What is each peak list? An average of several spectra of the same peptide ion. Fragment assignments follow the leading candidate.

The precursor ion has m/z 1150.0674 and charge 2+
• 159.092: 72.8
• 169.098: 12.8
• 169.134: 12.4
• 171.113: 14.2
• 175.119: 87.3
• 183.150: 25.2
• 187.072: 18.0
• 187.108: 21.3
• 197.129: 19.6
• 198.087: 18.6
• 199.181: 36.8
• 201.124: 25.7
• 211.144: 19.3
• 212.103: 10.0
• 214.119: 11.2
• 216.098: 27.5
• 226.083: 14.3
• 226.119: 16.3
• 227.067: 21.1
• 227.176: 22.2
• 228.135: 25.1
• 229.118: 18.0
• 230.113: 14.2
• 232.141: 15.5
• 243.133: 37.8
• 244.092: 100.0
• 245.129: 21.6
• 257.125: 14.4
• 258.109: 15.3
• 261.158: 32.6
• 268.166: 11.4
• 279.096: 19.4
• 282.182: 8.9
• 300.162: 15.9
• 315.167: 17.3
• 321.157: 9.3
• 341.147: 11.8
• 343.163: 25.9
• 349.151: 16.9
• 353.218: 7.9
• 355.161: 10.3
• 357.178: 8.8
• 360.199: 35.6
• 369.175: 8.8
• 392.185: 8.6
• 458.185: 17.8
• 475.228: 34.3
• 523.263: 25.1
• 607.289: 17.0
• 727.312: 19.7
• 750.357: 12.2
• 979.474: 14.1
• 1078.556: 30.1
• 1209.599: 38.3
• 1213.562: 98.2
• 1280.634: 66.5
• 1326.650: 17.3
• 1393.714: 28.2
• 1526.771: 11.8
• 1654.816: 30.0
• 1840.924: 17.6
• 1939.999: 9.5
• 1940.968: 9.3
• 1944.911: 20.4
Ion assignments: y1 = 175.119, y2 = 232.141, y5 = 523.263, y10 = 1078.556, y11 = 1209.599, y12 = 1280.634, y13 = 1393.714, y18 = 1944.911, b2 = 227.176, a2 = 199.181, internal AGYG = 349.151, internal DYI = 392.185
Leading candidate: LLQSGEDYIAMLEEALAGYGR
Match probability: 90%
Modified residues: none
Calculated monoisotopic mass: 2298.1202 Da
Intensity explained: 26%
Cleavages seen: 9 of 20
From protein: RecBCD enzyme subunit RecD (recD, P04993)
Residues: 397-417
Protein's organism: Escherichia coli

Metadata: Sample species: Escherichia coli. MS2 fragmentation method: HCD.